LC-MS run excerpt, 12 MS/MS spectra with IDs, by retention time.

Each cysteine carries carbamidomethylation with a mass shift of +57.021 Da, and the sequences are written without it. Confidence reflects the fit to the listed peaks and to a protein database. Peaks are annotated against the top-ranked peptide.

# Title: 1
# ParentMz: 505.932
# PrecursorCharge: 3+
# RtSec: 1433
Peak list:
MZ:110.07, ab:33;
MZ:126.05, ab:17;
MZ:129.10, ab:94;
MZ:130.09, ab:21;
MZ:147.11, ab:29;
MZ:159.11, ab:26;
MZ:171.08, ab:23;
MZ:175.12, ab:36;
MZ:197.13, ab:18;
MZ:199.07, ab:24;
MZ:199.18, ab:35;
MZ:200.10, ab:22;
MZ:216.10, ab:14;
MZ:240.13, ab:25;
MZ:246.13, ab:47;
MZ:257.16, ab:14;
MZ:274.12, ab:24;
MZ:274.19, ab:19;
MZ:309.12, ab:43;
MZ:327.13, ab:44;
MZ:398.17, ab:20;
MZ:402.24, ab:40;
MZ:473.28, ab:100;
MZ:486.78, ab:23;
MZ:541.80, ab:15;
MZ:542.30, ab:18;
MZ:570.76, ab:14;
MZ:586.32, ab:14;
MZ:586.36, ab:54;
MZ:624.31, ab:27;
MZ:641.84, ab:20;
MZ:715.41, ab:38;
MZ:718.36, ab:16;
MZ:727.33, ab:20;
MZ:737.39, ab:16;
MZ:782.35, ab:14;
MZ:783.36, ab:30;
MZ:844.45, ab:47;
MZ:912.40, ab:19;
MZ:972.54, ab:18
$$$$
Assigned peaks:
* 175.12 = y1
* 274.19 = y2
* 402.24 = y3
* 473.28 = y4
* 586.36 = y5
* 715.41 = y6
* 844.45 = y7
* 972.54 = y8
* 486.78 = y8++
* 586.32 = y10++
* 257.16 = y2-NH3
* 541.80 = y9-H2O++
* 542.30 = y9-NH3++
* 641.84 = y11-NH3++
* 199.07 = b2-H2O
* 327.13 = b3-H2O
* 398.17 = b4-H2O
* 783.36 = b7-H2O
* 912.40 = b8-H2O
* 200.10 = internal QA
* 216.10 = internal SQ
Plausible peptides:
- ESQAQKEELAQVR (secure, 99%)
Calculated monoisotopic mass: 1514.7689 Da; Backbone bonds with an ion: 9 of 12; Organism: Sparus aurata; Observed mass: 1514.774 Da

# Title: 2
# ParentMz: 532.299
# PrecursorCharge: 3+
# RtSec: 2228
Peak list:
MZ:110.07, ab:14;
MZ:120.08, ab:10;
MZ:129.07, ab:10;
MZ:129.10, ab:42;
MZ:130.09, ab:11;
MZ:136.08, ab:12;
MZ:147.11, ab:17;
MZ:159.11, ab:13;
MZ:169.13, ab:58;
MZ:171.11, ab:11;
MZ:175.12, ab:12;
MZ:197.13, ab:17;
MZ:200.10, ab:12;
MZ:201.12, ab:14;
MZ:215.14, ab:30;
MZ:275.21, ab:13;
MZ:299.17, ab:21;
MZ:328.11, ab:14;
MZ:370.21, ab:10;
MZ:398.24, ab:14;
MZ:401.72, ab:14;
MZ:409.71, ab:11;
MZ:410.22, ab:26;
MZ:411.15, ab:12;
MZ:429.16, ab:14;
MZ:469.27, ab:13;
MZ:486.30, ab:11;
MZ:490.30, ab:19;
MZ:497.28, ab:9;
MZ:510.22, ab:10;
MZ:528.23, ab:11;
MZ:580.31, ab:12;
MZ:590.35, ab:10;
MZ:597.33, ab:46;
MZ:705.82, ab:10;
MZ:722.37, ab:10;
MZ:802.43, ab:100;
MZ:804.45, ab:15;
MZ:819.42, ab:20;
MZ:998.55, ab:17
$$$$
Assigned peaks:
* 147.11 = y1
* 275.21 = y2
* 590.35 = y5
* 802.43 = y7
* 401.72 = y7++
* 998.55 = y9
* 398.24 = b4
* 469.27 = b5
* 597.33 = b6
* 130.09 = y1-NH3
* 580.31 = b6-NH3
* 129.10 = a2
* 169.13 = internal PV-CO
* 171.11 = internal GL
* 197.13 = internal PV
* 200.10 = internal QA
* 201.12 = internal TV
* 299.17 = internal GLQ
* 328.11 = internal PDD
* 370.21 = internal GLQA
* 429.16 = internal PDDT
* 528.23 = internal PDDTV
Plausible peptides:
- VGLQAQPVPDDTVKK (secure, 99%)
Calculated monoisotopic mass: 1593.8726 Da; Backbone bonds with an ion: 7 of 14; Organism: Sparus aurata; Observed mass: 1593.875 Da

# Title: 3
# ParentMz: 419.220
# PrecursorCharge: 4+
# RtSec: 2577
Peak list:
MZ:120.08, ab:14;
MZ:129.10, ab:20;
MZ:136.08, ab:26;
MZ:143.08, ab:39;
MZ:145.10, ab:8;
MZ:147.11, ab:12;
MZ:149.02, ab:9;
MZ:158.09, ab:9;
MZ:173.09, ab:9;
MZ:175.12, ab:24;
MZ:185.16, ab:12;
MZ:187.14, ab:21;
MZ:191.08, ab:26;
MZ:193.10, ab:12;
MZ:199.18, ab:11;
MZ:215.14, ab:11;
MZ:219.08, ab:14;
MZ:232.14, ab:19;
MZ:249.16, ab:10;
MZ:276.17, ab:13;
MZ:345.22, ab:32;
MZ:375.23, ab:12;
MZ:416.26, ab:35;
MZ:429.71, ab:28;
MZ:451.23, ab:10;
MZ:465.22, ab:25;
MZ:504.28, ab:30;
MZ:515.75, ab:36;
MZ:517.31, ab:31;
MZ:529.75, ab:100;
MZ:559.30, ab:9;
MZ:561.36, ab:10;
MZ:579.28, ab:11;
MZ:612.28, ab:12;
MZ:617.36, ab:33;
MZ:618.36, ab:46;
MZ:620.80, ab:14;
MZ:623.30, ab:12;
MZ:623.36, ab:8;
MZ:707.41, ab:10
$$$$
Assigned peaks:
* 175.12 = y1
* 232.14 = y2
* 345.22 = y3
* 416.26 = y4
* 517.31 = y5
* 429.71 = b7++
* 465.22 = b8++
* 529.75 = b9++
* 579.28 = b10++
* 158.09 = y1-NH3
* 620.80 = b11-H2O++
Plausible peptides:
- RSREEAEAEVTALGR (secure, 99%)
Calculated monoisotopic mass: 1672.8493 Da; Backbone bonds with an ion: 8 of 14; Organism: Sparus aurata; Observed mass: 1672.851 Da

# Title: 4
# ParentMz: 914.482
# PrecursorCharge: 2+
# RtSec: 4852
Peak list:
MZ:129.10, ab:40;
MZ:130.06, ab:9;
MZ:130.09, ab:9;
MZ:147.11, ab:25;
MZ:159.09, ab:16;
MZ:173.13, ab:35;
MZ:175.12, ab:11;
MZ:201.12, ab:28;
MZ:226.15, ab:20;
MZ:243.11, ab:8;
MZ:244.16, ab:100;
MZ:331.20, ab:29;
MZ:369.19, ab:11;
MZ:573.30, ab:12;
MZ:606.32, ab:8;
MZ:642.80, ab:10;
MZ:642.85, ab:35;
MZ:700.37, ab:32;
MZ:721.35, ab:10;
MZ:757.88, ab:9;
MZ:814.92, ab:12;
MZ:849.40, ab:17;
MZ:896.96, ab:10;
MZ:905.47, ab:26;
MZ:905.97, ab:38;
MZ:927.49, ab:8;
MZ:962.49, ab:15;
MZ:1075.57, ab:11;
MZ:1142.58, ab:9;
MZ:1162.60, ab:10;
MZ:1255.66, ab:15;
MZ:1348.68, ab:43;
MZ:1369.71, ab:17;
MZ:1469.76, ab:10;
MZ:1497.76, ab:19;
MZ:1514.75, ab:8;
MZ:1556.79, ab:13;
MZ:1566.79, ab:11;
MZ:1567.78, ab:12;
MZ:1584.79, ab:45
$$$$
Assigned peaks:
* 147.11 = y1
* 244.16 = y2
* 331.20 = y3
* 573.30 = y5
* 642.85 = y11++
* 700.37 = y12++
* 1514.75 = y13
* 757.88 = y13++
* 201.12 = b2
* 927.49 = b8
* 1142.58 = b10
* 1255.66 = b11
* 1369.71 = b12
* 1497.76 = b13
* 1584.79 = b14
* 129.10 = y1-H2O
* 130.09 = y1-NH3
* 226.15 = y2-H2O
* 1566.79 = b14-H2O
* 1567.78 = b14-NH3
* 173.13 = a2
* 1469.76 = a13
* 1556.79 = a14
* 905.47 = precursor-H2O++
* 905.97 = precursor-NH3++
* 243.11 = internal NQ
Plausible peptides:
- SLLDDNLRQSLNQSPK (secure, 99%)
Calculated monoisotopic mass: 1826.9486 Da; Backbone bonds with an ion: 11 of 15; Organism: Sparus aurata; Observed mass: 1826.949 Da

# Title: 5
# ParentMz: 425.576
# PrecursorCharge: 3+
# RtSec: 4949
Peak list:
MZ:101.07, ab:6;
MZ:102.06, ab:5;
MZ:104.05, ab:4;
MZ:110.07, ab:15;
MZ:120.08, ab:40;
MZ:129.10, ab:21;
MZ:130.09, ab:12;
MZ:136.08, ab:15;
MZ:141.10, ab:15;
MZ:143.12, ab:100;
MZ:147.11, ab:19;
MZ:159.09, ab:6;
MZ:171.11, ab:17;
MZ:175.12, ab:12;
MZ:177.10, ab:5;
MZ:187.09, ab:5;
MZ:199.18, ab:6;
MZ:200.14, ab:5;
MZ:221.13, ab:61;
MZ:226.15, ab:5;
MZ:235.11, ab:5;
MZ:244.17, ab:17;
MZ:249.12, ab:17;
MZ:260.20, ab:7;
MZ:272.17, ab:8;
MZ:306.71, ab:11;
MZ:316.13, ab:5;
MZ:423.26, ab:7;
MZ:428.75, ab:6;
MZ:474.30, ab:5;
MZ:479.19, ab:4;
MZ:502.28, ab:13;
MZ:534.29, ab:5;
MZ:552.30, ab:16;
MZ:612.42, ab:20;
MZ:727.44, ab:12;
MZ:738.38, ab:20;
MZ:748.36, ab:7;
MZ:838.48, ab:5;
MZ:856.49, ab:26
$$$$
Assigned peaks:
* 147.11 = y1
* 244.17 = y2
* 612.42 = y5
* 306.71 = y5++
* 727.44 = y6
* 856.49 = y7
* 428.75 = y7++
* 502.28 = y8++
* 171.11 = b2
* 129.10 = y1-H2O
* 130.09 = y1-NH3
* 226.15 = y2-H2O
* 838.48 = y7-H2O
* 143.12 = a2
* 221.13 = internal TF-CO
* 249.12 = internal TF
* 102.06 = E immonium
* 120.08 = F immonium
Plausible peptides:
- GITFEDVRIPK (secure, 99%)
Calculated monoisotopic mass: 1273.7030 Da; Backbone bonds with an ion: 7 of 10; Organism: Sparus aurata; Observed mass: 1273.706 Da

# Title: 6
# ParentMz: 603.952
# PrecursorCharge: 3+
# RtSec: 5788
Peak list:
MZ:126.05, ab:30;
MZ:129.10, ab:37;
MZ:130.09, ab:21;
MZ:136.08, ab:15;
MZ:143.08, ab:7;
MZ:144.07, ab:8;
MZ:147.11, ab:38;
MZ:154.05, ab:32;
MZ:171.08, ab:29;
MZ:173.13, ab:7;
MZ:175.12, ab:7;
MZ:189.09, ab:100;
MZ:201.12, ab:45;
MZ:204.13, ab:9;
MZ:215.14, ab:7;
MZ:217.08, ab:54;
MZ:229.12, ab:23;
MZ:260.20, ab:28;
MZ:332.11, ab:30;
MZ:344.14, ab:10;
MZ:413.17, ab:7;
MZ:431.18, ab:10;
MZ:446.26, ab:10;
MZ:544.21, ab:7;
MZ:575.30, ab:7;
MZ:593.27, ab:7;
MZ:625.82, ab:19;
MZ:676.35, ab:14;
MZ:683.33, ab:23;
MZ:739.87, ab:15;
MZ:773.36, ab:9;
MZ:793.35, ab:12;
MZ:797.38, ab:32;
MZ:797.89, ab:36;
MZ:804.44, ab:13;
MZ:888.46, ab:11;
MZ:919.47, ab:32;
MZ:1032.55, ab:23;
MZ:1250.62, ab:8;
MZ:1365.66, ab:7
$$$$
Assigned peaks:
* 147.11 = y1
* 260.20 = y2
* 446.26 = y4
* 575.30 = y5
* 676.35 = y6
* 804.44 = y7
* 919.47 = y8
* 1032.55 = y9
* 1250.62 = y11
* 625.82 = y11++
* 1365.66 = y12
* 683.33 = y12++
* 739.87 = y13++
* 797.38 = y14++
* 217.08 = b2
* 332.11 = b3
* 129.10 = y1-H2O
* 130.09 = y1-NH3
* 189.09 = a2
* 201.12 = internal DL-CO
* 229.12 = internal DL
* 344.14 = internal DLD
* 431.18 = internal DLDS
* 797.89 = y14++ isotope
Plausible peptides:
- SEDLDSMIDKTEGEIK (secure, 99%)
Calculated monoisotopic mass: 1808.8350 Da; Backbone bonds with an ion: 12 of 15; Organism: Sparus aurata; Observed mass: 1808.834 Da

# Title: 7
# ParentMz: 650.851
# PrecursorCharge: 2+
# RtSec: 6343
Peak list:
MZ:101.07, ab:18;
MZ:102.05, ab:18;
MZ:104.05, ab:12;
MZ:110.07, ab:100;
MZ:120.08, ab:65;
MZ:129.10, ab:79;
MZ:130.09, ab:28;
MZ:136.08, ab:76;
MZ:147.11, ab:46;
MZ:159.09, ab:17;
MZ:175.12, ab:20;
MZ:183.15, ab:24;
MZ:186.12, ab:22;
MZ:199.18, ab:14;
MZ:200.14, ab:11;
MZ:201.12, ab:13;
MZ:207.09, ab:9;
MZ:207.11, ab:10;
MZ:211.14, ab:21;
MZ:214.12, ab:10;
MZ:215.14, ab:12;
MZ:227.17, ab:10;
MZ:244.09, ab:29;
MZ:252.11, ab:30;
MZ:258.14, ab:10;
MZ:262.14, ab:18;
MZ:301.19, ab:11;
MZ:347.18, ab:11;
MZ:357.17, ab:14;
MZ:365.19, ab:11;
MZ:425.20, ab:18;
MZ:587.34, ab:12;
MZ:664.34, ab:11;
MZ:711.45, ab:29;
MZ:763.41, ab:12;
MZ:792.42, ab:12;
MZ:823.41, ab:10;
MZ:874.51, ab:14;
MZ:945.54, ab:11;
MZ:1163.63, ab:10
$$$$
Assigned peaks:
* 147.11 = y1
* 262.14 = y2
* 425.20 = y3
* 823.41 = y7
* 1163.63 = y10
* 252.11 = b2
* 365.19 = b3
* 664.34 = b6
* 763.41 = b7
* 129.10 = y1-H2O
* 130.09 = y1-NH3
* 347.18 = b3-H2O
* 199.18 = internal LI-CO
* 227.17 = internal LI
* 110.07 = H immonium
* 136.08 = Y immonium
Plausible peptides:
- HNLIADVLYDK (secure, 99%)
Calculated monoisotopic mass: 1299.6823 Da; Backbone bonds with an ion: 9 of 10; Organism: Sparus aurata; Observed mass: 1299.687 Da

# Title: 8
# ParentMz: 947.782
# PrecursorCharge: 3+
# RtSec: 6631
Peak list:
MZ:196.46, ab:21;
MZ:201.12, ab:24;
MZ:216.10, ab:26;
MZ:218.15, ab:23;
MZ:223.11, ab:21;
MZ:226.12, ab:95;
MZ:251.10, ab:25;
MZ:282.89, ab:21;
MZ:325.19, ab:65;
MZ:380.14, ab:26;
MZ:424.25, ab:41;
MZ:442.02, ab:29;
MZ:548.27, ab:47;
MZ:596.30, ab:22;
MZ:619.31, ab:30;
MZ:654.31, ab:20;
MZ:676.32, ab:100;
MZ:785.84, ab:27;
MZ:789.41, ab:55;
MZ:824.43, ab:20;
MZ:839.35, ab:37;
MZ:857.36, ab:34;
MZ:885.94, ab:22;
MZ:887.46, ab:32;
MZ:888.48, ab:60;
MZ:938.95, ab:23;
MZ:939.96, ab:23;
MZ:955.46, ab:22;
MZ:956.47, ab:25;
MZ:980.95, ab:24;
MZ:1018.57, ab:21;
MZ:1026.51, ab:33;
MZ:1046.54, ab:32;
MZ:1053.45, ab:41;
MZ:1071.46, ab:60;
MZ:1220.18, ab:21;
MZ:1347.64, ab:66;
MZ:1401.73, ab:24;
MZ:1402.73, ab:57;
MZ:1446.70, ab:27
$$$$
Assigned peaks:
* 218.15 = y2
* 548.27 = y5
* 619.31 = y6
* 676.32 = y7
* 789.41 = y8
* 888.48 = y9
* 1046.54 = y11
* 1347.64 = y14
* 1446.70 = y15
* 885.94 = y18++
* 1071.46 = b10
* 201.12 = y2-NH3
* 1053.45 = b10-H2O
* 216.10 = internal SQ
* 226.12 = internal PQ
* 325.19 = internal VPQ
* 424.25 = internal VPQV
* 596.30 = internal PQVVGD
Plausible peptides:
- DVPESENNSVPQVVGDESAVLGASQDAK (probable, 90%)
Calculated monoisotopic mass: 2840.3312 Da; Backbone bonds with an ion: 10 of 27; Organism: Sparus aurata; Observed mass: 2840.324 Da

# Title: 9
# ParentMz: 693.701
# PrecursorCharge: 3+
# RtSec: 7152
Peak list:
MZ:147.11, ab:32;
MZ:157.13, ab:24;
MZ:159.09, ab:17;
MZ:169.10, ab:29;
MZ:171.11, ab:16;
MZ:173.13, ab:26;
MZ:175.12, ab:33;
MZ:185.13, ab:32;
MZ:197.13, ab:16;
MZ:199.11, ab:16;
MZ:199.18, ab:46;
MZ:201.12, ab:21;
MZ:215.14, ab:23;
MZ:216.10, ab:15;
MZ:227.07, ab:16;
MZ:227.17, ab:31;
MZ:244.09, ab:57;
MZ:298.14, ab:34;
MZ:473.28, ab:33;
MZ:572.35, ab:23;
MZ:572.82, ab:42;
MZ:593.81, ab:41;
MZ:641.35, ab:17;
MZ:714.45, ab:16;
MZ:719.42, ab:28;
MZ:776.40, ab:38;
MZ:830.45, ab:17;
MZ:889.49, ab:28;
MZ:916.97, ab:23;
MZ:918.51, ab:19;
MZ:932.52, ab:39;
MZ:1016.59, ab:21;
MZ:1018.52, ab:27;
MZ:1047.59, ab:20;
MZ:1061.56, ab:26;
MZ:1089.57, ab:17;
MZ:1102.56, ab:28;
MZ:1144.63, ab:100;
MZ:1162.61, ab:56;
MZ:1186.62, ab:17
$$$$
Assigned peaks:
* 175.12 = y1
* 1047.59 = y9
* 1144.63 = y10
* 572.82 = y10++
* 641.35 = y11++
* 918.51 = y16++
* 244.09 = b2
* 932.52 = y8-H2O
* 227.07 = b2-NH3
* 216.10 = a2
Plausible peptides:
- DQAEQLLHPPETGLYLVR (probable, 90%)
Calculated monoisotopic mass: 2078.0797 Da; Backbone bonds with an ion: 5 of 17; Organism: Sparus aurata; Observed mass: 2078.081 Da

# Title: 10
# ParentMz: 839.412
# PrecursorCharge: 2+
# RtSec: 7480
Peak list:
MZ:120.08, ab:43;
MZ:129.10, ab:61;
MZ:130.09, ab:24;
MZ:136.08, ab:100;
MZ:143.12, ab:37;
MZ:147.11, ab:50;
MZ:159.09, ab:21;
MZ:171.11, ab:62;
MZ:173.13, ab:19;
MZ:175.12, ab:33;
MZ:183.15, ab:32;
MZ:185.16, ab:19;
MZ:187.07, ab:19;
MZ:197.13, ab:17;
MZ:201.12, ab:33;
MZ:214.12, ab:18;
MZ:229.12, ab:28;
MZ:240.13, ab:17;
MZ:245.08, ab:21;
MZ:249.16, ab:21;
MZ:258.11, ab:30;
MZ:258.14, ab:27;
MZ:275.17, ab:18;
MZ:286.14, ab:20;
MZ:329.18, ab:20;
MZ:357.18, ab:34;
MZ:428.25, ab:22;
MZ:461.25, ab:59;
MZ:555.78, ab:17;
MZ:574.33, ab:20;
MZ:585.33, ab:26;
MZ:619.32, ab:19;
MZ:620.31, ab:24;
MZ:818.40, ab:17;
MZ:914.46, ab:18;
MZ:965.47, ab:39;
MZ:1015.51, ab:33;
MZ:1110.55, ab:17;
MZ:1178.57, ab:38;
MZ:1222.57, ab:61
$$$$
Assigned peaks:
* 147.11 = y1
* 275.17 = y2
* 461.25 = y3
* 574.33 = y4
* 818.40 = y6
* 965.47 = y7
* 1222.57 = y9
* 171.11 = b2
* 357.18 = b4
* 129.10 = y1-H2O
* 130.09 = y1-NH3
* 258.14 = y2-NH3
* 143.12 = a2
* 329.18 = a4
* 187.07 = internal EG
* 201.12 = internal VE-CO
* 229.12 = internal VE
* 245.08 = internal ED
* 258.11 = internal EQ
* 286.14 = internal EGV
* 120.08 = F immonium
* 159.09 = W immonium
Plausible peptides:
- VAEGVEQFEDIWQK (secure, 99%)
Calculated monoisotopic mass: 1676.8046 Da; Backbone bonds with an ion: 9 of 13; Organism: Sparus aurata; Observed mass: 1676.809 Da

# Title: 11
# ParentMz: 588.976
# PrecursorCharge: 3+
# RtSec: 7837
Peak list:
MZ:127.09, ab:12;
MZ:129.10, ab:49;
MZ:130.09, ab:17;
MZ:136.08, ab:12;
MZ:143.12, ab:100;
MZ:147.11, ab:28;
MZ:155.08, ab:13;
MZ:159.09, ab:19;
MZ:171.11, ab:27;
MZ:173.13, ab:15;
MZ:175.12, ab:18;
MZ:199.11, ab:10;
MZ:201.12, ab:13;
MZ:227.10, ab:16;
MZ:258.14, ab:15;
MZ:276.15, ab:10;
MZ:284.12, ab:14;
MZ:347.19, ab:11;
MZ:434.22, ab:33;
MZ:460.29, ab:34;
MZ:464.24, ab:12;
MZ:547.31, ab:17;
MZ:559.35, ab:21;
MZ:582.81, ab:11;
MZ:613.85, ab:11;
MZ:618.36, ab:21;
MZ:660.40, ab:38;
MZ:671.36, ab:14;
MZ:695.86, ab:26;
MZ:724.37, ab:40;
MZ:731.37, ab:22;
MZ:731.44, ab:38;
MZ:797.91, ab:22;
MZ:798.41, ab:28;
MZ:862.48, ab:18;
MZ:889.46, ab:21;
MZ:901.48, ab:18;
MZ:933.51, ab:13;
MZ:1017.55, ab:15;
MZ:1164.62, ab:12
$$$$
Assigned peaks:
* 147.11 = y1
* 276.15 = y2
* 347.19 = y3
* 434.22 = y4
* 547.31 = y5
* 889.46 = y8
* 1017.55 = y9
* 1164.62 = y10
* 582.81 = y10++
* 695.86 = y12++
* 724.37 = y13++
* 797.91 = y14++
* 171.11 = b2
* 129.10 = y1-H2O
* 130.09 = y1-NH3
* 258.14 = y2-H2O
* 143.12 = a2
* 127.09 = internal GP-CO
* 155.08 = internal GP
* 173.13 = internal LS-CO
* 199.11 = internal PE-CO
* 201.12 = internal LS
* 227.10 = internal PE
* 284.12 = internal GPE
* 798.41 = y14++ isotope
Plausible peptides:
- GLFGPEFKDNLLSAEK (secure, 99%)
Calculated monoisotopic mass: 1763.9094 Da; Backbone bonds with an ion: 11 of 15; Organism: Sparus aurata; Observed mass: 1763.906 Da
Probable second peptide in the scan: KFTPQEVAMATVTALR/3 at m/z 588.32, with y1 175.12, y4 460.29, y5 559.35, y6 660.40, b6 731.37, y7 731.44, y8 862.48, b8 901.48, y9 933.51

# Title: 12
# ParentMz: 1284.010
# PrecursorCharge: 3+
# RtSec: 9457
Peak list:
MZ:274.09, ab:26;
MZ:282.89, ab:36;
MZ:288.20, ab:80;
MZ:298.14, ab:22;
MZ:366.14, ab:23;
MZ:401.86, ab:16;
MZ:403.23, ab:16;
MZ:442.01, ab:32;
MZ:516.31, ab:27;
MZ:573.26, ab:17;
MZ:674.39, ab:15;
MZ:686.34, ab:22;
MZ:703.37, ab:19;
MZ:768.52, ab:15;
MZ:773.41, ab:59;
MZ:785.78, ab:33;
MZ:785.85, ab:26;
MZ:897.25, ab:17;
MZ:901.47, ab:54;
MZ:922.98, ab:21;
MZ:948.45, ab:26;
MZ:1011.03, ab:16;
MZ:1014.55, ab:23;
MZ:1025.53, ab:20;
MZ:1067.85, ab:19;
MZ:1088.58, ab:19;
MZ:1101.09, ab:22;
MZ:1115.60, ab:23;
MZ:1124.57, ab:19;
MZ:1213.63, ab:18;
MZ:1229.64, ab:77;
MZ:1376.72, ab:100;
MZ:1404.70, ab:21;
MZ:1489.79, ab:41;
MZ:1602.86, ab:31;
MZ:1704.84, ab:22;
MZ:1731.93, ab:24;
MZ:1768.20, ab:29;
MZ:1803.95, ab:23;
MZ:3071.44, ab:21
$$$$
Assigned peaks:
* 288.20 = y2
* 403.23 = y3
* 516.31 = y4
* 773.41 = y7
* 901.47 = y8
* 1014.55 = y9
* 1115.60 = y10
* 1229.64 = y11
* 1376.72 = y12
* 1489.79 = y13
* 1602.86 = y14
* 1731.93 = y15
* 573.26 = b6
* 686.34 = b7
* 1124.57 = b22++
* 1404.70 = b13-NH3
* 298.14 = internal APE
* 674.39 = internal PHLINV
Plausible peptides:
- FGAPEALFQPHLINVEGAGVAELLFNTIQAADIDLR (probable, 90%)
Calculated monoisotopic mass: 3849.0101 Da; Backbone bonds with an ion: 14 of 35; Organism: Sparus aurata; Observed mass: 3849.008 Da

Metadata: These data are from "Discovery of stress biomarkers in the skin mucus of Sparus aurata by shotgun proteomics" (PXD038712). The sample was prepared from Sparus aurata. Experimental condition: material: skin mucus; treatment: hypoxia. Protease for the digest: trypsin. Run on Q Exactive.